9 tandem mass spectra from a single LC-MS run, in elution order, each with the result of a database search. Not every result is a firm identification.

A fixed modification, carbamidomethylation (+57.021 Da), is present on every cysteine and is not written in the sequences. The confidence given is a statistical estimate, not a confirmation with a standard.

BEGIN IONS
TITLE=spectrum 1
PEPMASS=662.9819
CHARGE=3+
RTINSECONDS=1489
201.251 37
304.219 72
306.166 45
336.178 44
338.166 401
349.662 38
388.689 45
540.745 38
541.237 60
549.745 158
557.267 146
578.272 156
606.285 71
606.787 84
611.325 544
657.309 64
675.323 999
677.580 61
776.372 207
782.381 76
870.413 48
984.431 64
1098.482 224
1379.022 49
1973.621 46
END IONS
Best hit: LGDRDPQSN[Deamidated]NLTPAAM[Oxidation]NR 0.75 / LGDRDPQSNN[Deamidated]LTPAAM[Oxidation]NR 0.10 / other 0.15
Localization is not certain.
Protein's organism: Synechocystis sp.
Peak annotations for the leading candidate: 578.272 [y5]; 675.323 [y6]; 338.166 [y6++]; 776.372 [y7]; 388.689 [y7++]; 557.267 [b5]; 782.381 [b7]; 984.431 [b9]; 1098.482 [b10]; 549.745 [b10++]; 606.285 [b11++]; 611.325 [y6-CH4SO]; 306.166 [y6-CH4SO++]; 540.745 [b10-H2O++]; 541.237 [b10-NH3++]; 657.309 [precursor-NH3+++]; 606.787 [b11++ 13C]

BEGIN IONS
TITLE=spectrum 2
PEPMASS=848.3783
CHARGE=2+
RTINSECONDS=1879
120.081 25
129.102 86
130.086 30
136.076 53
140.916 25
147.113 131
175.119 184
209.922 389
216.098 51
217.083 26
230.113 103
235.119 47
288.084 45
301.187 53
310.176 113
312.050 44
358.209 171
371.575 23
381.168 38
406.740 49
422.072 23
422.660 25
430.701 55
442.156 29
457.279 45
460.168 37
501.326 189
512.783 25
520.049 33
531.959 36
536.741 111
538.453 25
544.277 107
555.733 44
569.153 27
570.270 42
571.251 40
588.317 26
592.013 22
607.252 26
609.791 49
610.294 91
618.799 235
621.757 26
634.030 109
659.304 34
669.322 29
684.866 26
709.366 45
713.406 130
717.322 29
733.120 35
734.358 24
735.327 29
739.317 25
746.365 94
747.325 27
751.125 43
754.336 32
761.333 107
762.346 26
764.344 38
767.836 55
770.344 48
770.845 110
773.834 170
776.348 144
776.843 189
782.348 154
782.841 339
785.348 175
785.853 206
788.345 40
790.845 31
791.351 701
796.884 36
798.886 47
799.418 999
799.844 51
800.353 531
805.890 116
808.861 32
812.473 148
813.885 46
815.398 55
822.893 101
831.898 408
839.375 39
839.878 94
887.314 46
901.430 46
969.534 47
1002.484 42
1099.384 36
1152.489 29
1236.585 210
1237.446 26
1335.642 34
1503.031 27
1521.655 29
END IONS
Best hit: GDDATPHTIEN[Deamidated]SFYK 0.99
Modifications: deamidation on N11
Precursor error: -0.2 ppm
Backbone bonds with an ion: 12 of 14
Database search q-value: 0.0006
Protein's organism: Synechocystis sp.
Peak annotations: 147.113 [y1]; 310.176 [y2]; 544.277 [y4]; 659.304 [y5]; 788.345 [y6]; 901.430 [y7]; 1002.484 [y8]; 570.270 [y9++]; 1236.585 [y10]; 618.799 [y10++]; 669.322 [y11++]; 762.346 [y13++]; 288.084 [b3]; 460.168 [b5]; 1152.489 [b11]; 129.102 [y1-H2O]; 130.086 [y1-NH3]; 770.344 [y6-H2O]; 609.791 [y10-H2O++]; 442.156 [b5-H2O]; 839.375 [precursor-H2O++]; 120.081 [F immonium]; 136.076 [Y immonium]

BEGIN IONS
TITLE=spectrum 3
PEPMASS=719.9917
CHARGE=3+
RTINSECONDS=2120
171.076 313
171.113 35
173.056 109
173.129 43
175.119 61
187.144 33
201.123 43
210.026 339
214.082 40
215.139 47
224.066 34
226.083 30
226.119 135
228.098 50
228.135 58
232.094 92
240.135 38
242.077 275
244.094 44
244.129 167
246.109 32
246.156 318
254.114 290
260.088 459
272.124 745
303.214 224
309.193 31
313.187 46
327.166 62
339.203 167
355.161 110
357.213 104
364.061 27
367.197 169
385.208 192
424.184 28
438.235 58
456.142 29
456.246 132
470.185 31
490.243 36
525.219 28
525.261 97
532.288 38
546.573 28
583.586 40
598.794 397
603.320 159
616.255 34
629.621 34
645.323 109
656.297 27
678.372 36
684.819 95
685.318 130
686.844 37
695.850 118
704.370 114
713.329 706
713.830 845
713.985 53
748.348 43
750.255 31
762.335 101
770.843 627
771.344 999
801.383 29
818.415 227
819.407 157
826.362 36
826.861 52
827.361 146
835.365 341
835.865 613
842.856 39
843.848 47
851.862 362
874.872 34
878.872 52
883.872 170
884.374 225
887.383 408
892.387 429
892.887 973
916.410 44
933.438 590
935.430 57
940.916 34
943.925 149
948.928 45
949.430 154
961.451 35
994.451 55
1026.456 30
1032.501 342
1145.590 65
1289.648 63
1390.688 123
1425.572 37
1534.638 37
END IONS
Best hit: DGSLNEN[Deamidated]GGDFAGQDRFEAR via the M+2 peak 0.90
Modifications: deamidation on N7
Backbone bonds with an ion: 12 of 19
Protein's organism: Synechocystis sp.
Peak annotations: 175.119 [y1]; 246.156 [y2]; 678.372 [y5]; 525.261 [y9++]; 598.794 [y10++]; 684.819 [y12++]; 713.329 [y13++]; 770.843 [y14++]; 835.365 [y15++]; 892.387 [y16++]; 948.928 [y17++]; 173.056 [b2]; 260.088 [b3]; 616.255 [b6]; 961.451 [y8-NH3]; 762.335 [y14-NH3++]; 826.362 [y15-H2O++]; 883.872 [y16-NH3++]; 242.077 [b3-H2O]; 355.161 [b4-H2O]; 470.185 [b5-NH3]; 232.094 [a3]; 685.318 [y12++ 13C]; 713.830 [y13++ 13C]; 771.344 [y14++ 13C]; 826.861 [y15-H2O++ 13C]; 827.361 [y15-H2O++ 13C2]; 835.865 [y15++ 13C]; 884.374 [y16-NH3++ 13C]; 892.887 [y16++ 13C]; 949.430 [y17++ 13C]

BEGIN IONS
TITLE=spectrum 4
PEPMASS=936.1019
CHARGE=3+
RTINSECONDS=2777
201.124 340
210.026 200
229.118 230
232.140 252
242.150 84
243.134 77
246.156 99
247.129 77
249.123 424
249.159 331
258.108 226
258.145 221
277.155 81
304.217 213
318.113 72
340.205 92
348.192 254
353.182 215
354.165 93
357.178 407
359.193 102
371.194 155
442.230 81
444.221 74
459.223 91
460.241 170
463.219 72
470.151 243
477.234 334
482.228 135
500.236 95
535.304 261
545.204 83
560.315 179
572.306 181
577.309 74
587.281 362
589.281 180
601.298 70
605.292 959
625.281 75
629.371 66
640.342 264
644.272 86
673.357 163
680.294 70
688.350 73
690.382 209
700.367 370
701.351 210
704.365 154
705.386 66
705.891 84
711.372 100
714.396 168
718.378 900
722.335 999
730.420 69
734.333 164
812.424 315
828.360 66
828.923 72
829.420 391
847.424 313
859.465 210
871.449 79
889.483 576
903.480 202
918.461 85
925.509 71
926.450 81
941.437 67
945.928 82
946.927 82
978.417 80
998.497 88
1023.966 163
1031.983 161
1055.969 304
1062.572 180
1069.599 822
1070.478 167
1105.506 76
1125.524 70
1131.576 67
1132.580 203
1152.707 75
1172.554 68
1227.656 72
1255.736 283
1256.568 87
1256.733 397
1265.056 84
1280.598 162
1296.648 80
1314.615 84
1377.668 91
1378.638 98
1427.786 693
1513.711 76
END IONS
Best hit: IYGEMVGYAM[Oxidation]TCDAYHITAPVPDGR via the M+3 peak 0.90
Modifications: oxidation on M10
Backbone bonds with an ion: 12 of 24
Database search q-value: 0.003
Protein's organism: Synechocystis sp.
Peak annotations: 232.140 [y2]; 444.221 [y4]; 640.342 [y6]; 711.372 [y7]; 812.424 [y8]; 925.509 [y9]; 1062.572 [y10]; 945.928 [y17++]; 1055.969 [y19++]; 1105.506 [y20++]; 277.155 [b2]; 463.219 [b4]; 1023.966 [y19-CH4SO++]; 249.159 [a2]

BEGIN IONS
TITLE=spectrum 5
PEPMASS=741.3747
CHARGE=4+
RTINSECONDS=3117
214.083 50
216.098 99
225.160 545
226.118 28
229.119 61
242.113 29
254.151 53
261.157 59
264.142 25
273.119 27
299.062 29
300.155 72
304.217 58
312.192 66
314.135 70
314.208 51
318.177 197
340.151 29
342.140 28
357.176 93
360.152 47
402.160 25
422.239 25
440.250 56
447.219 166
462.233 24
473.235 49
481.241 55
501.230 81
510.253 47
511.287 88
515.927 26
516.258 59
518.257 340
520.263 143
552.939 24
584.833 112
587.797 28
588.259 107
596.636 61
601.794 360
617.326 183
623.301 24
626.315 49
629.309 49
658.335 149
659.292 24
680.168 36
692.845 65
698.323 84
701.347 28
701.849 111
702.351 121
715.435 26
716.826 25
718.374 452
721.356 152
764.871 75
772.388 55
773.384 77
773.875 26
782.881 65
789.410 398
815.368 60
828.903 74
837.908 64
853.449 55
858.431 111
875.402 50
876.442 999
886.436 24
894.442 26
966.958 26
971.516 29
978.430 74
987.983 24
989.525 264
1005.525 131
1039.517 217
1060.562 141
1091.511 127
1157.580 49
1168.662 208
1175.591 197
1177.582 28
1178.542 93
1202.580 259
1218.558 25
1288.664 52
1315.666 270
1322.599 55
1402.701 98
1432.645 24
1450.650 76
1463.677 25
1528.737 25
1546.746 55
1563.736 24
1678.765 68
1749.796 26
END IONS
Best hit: [Delta:H(2)C(2)]-VVSQADARGEYLSGSQLDALSATVAEGNK 0.65 / other 0.35
Peak annotations: 261.157 [y2]; 318.177 [y3]; 447.219 [y4]; 518.257 [y5]; 617.326 [y6]; 718.374 [y7]; 789.410 [y8]; 876.442 [y9]; 989.525 [y10]; 1060.562 [y11]; 1175.591 [y12]; 1288.664 [y13]; 225.160 [b2]; 312.192 [b3]; 440.250 [b4]; 511.287 [b5]; 626.315 [b6]; 853.449 [b8]; 1039.517 [b10]; 520.263 [b10++]; 1202.580 [b11]; 601.794 [b11++]; 1315.666 [b12]; 658.335 [b12++]; 1402.701 [b13]; 701.849 [b13++]; 1546.746 [b15]; 773.875 [b15++]; 837.908 [b16++]; 894.442 [b17++]; 501.230 [y5-NH3]; 701.347 [y7-NH3]; 772.388 [y8-NH3]; 858.431 [y9-H2O]; 971.516 [y10-H2O]; 1157.580 [y12-H2O]; 422.239 [b4-H2O]; 692.845 [b13-H2O++]; 721.356 [b14-H2O++]; 1528.737 [b15-H2O]; 764.871 [b15-H2O++]; 828.903 [b16-H2O++]; 216.098 [SQ internal]; 229.119 [LD internal]; 273.119 [GSQ internal]; 300.155 [LDA internal]; 357.176 [QLD internal]; 360.152 [SGSQ internal]; 402.160 [SQAD internal]; 702.351 [b13++ 13C]

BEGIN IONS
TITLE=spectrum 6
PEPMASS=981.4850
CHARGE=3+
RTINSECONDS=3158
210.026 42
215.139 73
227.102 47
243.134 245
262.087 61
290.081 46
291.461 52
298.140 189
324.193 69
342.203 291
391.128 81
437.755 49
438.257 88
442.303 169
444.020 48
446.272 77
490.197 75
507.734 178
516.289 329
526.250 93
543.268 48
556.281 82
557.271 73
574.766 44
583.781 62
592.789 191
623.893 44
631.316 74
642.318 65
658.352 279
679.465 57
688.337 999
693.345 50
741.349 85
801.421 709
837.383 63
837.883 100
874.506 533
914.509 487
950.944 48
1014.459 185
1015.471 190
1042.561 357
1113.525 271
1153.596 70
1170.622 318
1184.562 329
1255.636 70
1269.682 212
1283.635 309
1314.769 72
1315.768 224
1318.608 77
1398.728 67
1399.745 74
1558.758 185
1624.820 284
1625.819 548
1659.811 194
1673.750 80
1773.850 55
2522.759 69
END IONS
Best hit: VQGRN[Deamidated]SAGNEVAVTCEVQQLLGDNQVR 0.80 / VQ[Deamidated]GRNSAGNEVAVTCEVQQLLGDNQVR 0.10 / VQGRNSAGN[Deamidated]EVAVTCEVQQLLGDNQVR 0.05
Localization is not certain.
Protein's organism: Synechocystis sp.
Peak annotations for the leading candidate: 516.289 [y4]; 631.316 [y5]; 688.337 [y6]; 801.421 [y7]; 914.509 [y8]; 1042.561 [y9]; 1170.622 [y10]; 1269.682 [y11]; 1398.728 [y12]; 1558.758 [y13]; 1659.811 [y14]; 556.281 [b5]; 1014.459 [b10]; 507.734 [b10++]; 1113.525 [b11]; 557.271 [b11++]; 1184.562 [b12]; 592.789 [b12++]; 1283.635 [b13]; 642.318 [b13++]; 1673.750 [b16]; 837.383 [b16++]; 950.944 [b18++]; 1153.596 [y10-NH3]; 583.781 [b12-H2O++]; 1255.636 [a13]; 262.087 [TC internal]; 290.081 [CE internal]; 391.128 [TCE internal]; 490.197 [VTCE internal]; 837.883 [b16++ 13C]; 1015.471 [b10 13C]

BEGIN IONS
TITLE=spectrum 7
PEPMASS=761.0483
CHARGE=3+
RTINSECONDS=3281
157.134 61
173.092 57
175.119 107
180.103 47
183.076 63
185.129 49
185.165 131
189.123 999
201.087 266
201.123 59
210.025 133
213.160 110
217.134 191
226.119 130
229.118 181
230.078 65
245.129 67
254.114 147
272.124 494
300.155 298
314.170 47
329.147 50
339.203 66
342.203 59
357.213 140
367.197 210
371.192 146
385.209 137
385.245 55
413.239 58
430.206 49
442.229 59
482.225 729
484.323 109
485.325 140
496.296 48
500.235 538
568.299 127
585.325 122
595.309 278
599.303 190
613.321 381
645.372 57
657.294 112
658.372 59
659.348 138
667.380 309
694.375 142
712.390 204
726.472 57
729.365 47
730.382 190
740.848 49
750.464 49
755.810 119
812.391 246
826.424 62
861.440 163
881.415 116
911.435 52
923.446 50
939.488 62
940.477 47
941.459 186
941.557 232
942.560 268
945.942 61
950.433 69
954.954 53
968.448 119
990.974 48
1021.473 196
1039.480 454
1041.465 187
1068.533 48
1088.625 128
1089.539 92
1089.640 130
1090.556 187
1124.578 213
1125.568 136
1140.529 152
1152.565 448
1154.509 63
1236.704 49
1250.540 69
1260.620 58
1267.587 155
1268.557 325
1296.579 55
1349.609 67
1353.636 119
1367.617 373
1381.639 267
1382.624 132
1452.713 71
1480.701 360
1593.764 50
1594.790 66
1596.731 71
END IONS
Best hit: LRDLFTDLDVNDMANLQER via the M+3 peak 0.55 / other 0.45
Peak annotations: 175.119 [y1]; 659.348 [y5]; 730.382 [y6]; 645.372 [b5]; 861.440 [b7]; 1089.539 [b9]

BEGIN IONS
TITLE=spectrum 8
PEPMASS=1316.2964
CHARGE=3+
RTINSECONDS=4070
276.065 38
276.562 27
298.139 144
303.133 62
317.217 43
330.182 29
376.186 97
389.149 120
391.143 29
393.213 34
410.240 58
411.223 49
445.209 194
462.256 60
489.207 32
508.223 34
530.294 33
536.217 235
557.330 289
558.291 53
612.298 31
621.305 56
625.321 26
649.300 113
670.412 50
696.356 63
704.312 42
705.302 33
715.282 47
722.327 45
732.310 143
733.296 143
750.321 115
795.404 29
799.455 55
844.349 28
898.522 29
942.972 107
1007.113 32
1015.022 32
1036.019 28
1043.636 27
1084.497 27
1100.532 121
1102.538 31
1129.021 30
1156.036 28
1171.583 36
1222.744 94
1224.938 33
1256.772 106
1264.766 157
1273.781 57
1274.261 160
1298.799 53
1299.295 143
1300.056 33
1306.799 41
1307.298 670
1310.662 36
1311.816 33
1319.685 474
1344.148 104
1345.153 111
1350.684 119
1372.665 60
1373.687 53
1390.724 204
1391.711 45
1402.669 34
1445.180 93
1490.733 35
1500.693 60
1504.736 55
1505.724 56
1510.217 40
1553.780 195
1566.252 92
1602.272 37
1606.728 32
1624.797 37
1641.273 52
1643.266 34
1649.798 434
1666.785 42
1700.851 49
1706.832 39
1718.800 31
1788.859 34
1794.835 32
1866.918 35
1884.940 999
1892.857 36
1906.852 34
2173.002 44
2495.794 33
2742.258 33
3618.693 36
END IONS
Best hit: FIDCLPALQSN[Deamidated]SEIANHLQQYMSEEEVELPEALK 0.80 / FIDCLPALQSNSEIAN[Deamidated]HLQQYMSEEEVELPEALK 0.05 / other 0.15
Protein's organism: Synechocystis sp.
Peak annotations for the leading candidate: 557.330 [y5]; 670.412 [y6]; 799.455 [y7]; 898.522 [y8]; 1666.785 [y14]; 1794.835 [y15]; 1344.148 [y23++]; 1445.180 [y25++]; 1649.798 [y29++]; 376.186 [b3]; 536.217 [b4]; 649.300 [b5]; 1500.693 [y26-NH3++]; 1641.273 [y29-NH3++]; 508.223 [a4]; 621.305 [a5]

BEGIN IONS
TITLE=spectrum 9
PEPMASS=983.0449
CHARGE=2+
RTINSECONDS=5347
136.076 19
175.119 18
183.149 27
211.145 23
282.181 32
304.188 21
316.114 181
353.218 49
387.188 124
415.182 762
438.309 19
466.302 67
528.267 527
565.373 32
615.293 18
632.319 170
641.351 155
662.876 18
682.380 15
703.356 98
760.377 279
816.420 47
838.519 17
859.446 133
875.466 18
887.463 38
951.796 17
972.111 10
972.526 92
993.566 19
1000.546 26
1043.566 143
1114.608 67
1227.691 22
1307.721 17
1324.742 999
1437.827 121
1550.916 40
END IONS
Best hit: [Formyl]-TADVIIPLAALVGAPLCSR 0.85 / T[Formyl]ADVIIPLAALVGAPLCSR 0.05
Localization is not certain.
Modifications: formylation on the N-terminus
Precursor error: -0.6 ppm
Backbone bonds with an ion: 13 of 18
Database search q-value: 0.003
Protein's organism: Synechocystis sp.
Peak annotations for the leading candidate: 175.119 [y1]; 632.319 [y5]; 703.356 [y6]; 760.377 [y7]; 859.446 [y8]; 972.526 [y9]; 1043.566 [y10]; 1114.608 [y11]; 1227.691 [y12]; 1324.742 [y13]; 662.876 [y13++]; 1437.827 [y14]; 1550.916 [y15]; 316.114 [b3]; 415.182 [b4]; 528.267 [b5]; 641.351 [b6]; 993.566 [b10]; 615.293 [y5-NH3]; 1307.721 [y13-NH3]; 387.188 [a4]; 183.149 [IP-CO internal]; 211.145 [IP internal]; 282.181 [PLA internal]; 353.218 [PLAA internal]; 466.302 [PLAAL internal]; 565.373 [PLAALV internal]

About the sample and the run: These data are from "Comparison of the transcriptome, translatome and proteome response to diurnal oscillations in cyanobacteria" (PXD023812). Origin (species): Synechocystis sp. PCC 6803 substr. GT-I. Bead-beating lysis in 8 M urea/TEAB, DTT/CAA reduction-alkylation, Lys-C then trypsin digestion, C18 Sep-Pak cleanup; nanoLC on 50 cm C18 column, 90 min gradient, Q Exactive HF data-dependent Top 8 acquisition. Digestion: trypsin. Spectra from Q Exactive HF, fragmentation method HCD.